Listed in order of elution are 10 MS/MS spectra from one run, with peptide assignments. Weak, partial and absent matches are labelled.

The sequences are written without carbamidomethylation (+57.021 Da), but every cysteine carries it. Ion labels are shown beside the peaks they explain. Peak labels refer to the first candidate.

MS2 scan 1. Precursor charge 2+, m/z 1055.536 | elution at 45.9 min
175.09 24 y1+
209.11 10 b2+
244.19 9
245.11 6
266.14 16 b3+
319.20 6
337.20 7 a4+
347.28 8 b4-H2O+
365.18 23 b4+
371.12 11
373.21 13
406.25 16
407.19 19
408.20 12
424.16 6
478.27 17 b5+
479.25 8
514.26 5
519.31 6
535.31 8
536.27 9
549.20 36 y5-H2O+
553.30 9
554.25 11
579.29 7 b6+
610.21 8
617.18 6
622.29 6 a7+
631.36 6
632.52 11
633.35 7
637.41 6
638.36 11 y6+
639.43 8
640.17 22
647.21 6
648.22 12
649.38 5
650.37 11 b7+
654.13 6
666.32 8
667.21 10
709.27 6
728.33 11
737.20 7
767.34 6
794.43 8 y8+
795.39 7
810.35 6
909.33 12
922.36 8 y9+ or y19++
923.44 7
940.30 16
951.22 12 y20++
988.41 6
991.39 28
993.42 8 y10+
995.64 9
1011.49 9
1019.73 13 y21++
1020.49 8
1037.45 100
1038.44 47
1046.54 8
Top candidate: AHGVITASAGNHAQGVAFSSAR as its M+1 isotope
Assignment confidence: 99%
Mods: none
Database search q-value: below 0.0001

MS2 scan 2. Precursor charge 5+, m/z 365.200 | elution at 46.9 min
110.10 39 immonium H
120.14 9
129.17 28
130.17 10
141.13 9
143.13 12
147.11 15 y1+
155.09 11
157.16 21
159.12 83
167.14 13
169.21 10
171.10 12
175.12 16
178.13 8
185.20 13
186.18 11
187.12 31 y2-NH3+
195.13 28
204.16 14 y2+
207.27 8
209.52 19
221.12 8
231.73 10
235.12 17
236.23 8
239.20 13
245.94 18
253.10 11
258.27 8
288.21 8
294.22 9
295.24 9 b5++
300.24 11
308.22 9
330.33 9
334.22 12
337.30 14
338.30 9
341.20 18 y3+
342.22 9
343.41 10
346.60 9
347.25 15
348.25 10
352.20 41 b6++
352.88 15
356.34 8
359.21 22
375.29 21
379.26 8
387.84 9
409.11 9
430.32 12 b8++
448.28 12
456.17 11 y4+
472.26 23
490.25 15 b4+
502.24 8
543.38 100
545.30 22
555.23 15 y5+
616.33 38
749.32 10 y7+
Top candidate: (+26.02)-TKPHVNVGTIGHVDHGK
Assignment confidence: 85%
Mods: an acetaldehyde adduct on the N-terminus
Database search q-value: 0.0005

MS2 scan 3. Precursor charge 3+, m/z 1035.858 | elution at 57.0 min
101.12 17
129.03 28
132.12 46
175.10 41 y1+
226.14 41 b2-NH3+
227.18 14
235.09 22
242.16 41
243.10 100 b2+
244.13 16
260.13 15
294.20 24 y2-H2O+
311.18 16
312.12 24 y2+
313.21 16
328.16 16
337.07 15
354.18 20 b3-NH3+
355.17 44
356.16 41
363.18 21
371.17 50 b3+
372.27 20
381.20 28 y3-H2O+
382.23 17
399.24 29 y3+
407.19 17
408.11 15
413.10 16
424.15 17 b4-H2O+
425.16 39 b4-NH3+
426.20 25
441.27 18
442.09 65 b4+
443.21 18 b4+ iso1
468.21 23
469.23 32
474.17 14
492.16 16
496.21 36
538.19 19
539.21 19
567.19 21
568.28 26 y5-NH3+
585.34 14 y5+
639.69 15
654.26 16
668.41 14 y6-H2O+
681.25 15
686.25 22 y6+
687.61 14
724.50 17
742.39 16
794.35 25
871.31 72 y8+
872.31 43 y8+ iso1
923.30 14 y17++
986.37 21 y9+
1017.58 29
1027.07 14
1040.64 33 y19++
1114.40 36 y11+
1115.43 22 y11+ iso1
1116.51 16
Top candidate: NQQALEVLKPHQEPTLYGADGQTSVSHR as its M+2 isotope
Assignment confidence: 98%
Mods: none
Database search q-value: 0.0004

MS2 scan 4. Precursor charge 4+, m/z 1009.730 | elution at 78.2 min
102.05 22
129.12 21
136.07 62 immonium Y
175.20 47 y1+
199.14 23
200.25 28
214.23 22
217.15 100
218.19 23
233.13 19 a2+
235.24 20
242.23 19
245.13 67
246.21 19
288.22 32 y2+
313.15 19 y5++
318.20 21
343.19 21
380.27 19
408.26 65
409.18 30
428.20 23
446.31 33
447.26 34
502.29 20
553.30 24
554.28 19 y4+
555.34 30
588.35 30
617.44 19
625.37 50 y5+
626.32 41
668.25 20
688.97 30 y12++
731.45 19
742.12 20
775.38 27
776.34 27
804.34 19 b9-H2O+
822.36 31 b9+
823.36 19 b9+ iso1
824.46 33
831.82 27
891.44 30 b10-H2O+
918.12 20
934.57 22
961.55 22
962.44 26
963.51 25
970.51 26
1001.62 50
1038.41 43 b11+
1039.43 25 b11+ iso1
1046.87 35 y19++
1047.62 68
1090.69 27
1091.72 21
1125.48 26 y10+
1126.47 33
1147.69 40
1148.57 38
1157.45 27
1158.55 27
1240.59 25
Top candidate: YPTAGSSSASEAQPFYVNSPYGITLAHNGNLTN(+0.98)AHELR
Assignment confidence: 70%
Competing matches: YPTAGSSSASEAQPFYVNSPYGITLAHNGN(+0.98)LTNAHELR (10%); YPTAGSSSASEAQPFYVNSPYGITLAHN(+0.98)GNLTNAHELR (5%)

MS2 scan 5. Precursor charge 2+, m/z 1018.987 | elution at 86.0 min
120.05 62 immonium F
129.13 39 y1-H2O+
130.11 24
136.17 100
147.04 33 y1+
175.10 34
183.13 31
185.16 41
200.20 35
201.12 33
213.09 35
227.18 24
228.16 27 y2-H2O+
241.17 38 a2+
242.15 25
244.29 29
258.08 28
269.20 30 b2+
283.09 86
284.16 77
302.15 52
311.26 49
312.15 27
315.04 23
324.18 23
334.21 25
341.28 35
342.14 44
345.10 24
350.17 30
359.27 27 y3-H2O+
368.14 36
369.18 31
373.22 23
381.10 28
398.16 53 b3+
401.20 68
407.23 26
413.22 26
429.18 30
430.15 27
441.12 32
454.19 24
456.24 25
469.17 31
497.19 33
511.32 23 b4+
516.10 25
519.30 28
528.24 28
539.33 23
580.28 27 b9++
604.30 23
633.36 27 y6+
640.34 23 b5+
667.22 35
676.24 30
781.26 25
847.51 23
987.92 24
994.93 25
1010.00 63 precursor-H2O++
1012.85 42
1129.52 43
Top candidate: (+26.02)-EIELEDKFENMGAQMVK
Assignment confidence: 90%
Mods: an acetaldehyde adduct on the N-terminus
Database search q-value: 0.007

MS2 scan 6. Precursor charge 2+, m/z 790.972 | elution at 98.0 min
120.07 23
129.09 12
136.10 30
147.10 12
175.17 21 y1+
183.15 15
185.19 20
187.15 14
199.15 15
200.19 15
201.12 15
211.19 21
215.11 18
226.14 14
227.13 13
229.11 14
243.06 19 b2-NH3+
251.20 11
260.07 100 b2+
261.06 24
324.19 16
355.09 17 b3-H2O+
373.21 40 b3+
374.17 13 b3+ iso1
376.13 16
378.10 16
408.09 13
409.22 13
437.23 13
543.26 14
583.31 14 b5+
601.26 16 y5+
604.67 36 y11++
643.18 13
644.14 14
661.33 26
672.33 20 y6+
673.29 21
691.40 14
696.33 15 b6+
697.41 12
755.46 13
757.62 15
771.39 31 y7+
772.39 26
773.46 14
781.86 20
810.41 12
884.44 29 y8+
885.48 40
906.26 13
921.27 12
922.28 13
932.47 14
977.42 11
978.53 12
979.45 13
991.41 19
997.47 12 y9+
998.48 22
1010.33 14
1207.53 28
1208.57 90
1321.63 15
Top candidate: MQLPLILVANQALR as its M+1 isotope
Assignment confidence: 98%
Mods: none
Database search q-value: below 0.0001

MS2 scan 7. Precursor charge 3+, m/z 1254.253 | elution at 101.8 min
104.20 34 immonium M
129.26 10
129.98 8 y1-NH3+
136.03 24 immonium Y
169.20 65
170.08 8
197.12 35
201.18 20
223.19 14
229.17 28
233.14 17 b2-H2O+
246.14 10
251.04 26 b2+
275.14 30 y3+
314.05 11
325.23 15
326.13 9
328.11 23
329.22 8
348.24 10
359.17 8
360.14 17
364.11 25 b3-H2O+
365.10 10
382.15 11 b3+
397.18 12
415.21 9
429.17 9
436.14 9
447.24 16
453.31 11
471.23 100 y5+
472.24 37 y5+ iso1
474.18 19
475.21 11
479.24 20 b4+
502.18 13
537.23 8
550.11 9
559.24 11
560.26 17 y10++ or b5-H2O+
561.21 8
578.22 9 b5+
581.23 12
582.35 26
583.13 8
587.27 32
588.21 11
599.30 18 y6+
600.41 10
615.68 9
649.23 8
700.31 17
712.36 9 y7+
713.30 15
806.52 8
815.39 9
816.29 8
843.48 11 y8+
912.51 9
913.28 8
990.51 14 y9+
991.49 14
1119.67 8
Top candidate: YSMPVPMMNIIN(+0.98)GGEHADNNVDIQEFMIQPVGAK
Assignment confidence: 45%
Competing matches: YSMPVPMMN(+0.98)IINGGEHADNNVDIQEFMIQPVGAK (15%); YSMPVPMMNIINGGEHADNN(+0.98)VDIQEFMIQPVGAK (10%); YSMPVPMMNIINGGEHADN(+0.98)NVDIQEFMIQPVGAK (10%)

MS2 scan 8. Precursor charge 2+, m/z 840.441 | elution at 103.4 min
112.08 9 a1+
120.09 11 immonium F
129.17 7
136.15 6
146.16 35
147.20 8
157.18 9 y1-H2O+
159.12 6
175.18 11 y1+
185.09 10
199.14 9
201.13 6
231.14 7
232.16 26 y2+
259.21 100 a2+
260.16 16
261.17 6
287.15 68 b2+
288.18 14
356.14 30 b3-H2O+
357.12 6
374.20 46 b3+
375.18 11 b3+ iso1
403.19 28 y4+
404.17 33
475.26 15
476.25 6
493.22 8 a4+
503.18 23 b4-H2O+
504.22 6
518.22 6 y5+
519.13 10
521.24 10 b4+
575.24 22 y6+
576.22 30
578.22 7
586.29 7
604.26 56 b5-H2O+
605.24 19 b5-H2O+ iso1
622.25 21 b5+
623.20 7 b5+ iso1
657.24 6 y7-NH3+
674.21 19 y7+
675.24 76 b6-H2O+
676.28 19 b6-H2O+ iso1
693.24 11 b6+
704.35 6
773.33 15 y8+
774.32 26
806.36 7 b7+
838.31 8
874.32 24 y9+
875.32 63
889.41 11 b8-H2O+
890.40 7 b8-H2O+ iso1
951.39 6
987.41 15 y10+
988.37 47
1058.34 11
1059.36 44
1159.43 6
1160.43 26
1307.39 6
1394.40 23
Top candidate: (+26.02)-IFSFTALTVVGDGNGR
Assignment confidence: 90%
Mods: an acetaldehyde adduct on the N-terminus
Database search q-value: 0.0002

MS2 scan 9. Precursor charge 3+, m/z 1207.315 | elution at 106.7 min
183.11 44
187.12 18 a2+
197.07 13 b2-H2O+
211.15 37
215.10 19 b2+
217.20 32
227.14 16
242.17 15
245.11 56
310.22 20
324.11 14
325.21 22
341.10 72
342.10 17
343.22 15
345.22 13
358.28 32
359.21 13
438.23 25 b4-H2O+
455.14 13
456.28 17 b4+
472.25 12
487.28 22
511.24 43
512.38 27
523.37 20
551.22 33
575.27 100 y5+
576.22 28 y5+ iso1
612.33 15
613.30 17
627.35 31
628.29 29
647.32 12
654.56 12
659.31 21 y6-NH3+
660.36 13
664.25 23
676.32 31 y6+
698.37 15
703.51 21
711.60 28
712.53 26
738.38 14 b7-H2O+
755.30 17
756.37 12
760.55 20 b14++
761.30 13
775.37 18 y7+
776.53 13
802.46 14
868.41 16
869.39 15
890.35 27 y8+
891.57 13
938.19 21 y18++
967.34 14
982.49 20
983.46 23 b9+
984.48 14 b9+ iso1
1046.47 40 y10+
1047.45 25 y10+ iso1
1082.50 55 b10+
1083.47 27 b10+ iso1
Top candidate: ITLQN(+0.98)GKLNVPENPIIPFIEGDGIGVDVTPAM(+15.99)LK
Assignment confidence: 80%
Competing matches: ITLQNGKLN(+0.98)VPENPIIPFIEGDGIGVDVTPAM(+15.99)LK (5%)

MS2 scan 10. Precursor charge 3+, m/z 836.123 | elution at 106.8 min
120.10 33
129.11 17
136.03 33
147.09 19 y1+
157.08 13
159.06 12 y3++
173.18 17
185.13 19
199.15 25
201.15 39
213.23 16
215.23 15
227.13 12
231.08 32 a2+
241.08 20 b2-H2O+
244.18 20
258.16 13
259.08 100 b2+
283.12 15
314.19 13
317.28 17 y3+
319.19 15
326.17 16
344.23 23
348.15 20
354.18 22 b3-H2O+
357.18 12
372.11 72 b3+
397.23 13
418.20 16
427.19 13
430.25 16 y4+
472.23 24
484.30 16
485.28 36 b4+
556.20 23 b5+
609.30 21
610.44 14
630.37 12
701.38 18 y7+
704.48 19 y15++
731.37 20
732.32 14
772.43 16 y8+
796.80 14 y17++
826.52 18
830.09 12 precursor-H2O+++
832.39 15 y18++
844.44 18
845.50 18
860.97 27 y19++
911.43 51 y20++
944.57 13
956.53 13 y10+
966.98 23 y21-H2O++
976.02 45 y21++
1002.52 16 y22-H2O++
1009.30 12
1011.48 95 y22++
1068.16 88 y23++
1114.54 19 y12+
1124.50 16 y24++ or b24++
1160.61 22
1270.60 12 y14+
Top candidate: (+42.01)-SEIIAETGAGQHGVASALASALLGLK
Assignment confidence: 85%
Mods: acetylation on the N-terminus
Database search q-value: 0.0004

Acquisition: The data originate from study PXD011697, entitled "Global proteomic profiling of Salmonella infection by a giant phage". Sample organism: Salmonella phage SPN3US. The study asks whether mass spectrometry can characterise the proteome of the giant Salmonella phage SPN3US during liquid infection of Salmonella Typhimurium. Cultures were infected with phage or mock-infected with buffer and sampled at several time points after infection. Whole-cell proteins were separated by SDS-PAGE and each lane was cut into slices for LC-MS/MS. The sample: material: cells; medium: M9CA medium with glucose. The sample was digested using trypsin. Measurements were performed with Orbitrap Fusion Lumos as the instrument. Expect fragment mass errors of up to 0.5 m/z.